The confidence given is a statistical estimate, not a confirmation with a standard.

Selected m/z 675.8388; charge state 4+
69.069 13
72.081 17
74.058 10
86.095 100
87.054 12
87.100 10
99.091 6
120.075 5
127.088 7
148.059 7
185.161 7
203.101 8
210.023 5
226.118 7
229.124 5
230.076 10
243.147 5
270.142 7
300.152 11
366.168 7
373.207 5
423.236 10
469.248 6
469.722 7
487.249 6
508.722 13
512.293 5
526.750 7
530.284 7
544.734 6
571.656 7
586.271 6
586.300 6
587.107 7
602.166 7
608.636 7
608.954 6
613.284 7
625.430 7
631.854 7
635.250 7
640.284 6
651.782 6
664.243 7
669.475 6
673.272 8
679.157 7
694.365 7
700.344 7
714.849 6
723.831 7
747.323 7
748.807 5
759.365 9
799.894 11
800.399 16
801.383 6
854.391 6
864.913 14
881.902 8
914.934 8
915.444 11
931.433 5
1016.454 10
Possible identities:
* AK[Carbamyl]TSVDNITEGLVELAPDHEDTFR (prob. 25%)
* [Carbamyl]-AKTSVDNITEGLVELAPDHEDTFR (prob. 10%)
These differ only in where the modification sits.
Assignments (best match):
m/z 72.081: imm. V
m/z 86.095: imm. L/I
m/z 87.054: imm. N
m/z 87.100: imm. L/I iso1
m/z 226.118: b2-NH3
m/z 243.147: b2
m/z 423.236: y3
m/z 487.249: b9 2+
m/z 508.722: y8 2+
m/z 530.284: b5
m/z 714.849: y12 2+
m/z 759.365: b7
m/z 799.894: y14 2+
m/z 800.399: y14 2+ iso1
m/z 914.934: y16 2+
m/z 915.444: y16 2+ iso1
m/z 1016.454: y8

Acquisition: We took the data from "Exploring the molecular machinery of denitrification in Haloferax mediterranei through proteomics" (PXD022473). Sampled organism(s): Haloferax mediterranei ATCC 33500. Sample conditions: strain: R-4 (ATCC 33500); material: membrane fraction (detergent micelles); genotype: wild type; treatment: anaerobic with 50 mM nitrate (denitrifying); time: 6 days anaerobic incubation; medium: 20% salt water with 0.5% yeast extract; extract: Triton X-100 solubilised membrane proteins; method: reversed-phase peptide LC, positive ESI QTOF, Auto MS/MS. The peptides come from proteins digested with trypsin. Fragmentation type: CID.